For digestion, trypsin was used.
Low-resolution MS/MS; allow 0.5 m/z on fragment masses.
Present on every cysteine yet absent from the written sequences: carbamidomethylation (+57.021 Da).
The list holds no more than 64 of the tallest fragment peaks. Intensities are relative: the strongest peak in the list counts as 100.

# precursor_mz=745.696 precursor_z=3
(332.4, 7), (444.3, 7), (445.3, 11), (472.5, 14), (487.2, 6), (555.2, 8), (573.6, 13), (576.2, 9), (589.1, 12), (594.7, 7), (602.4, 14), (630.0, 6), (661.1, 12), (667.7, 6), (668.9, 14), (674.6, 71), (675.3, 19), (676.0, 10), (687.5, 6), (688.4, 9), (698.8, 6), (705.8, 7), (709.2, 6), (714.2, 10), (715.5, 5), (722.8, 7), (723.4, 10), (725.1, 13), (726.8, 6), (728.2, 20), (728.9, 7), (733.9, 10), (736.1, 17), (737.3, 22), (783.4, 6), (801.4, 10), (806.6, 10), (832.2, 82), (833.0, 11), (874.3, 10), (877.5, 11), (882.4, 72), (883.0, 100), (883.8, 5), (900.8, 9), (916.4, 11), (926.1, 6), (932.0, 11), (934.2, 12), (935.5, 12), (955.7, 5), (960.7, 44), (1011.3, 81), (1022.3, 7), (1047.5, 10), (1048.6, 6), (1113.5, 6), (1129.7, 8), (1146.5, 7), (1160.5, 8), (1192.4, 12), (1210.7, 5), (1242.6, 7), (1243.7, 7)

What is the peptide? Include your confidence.
DVTGVTPNTFRPPYGDIDDR 0.99

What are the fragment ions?
832.2 [y14++]; 1011.3 [y18++]; 882.4 [y15++]; 674.6 [y18+++]; 960.7 [y17++]; 602.4 [y10++]; 932.0 [y16++]; 916.4 [b17++]; 1047.5 [y9]; 594.7 [b11++]; 1048.6 [y9 iso1]; 783.4 [y13++]

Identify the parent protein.
chitin deacetylase (M408DRAFT_17837, A0A0C3AGC5), residues 268 to 287.

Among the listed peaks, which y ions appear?
y9, y10, y13, y14, y15, y16, y17 and y18.

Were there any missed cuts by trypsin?
It has none.

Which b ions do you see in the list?
b11 and b17.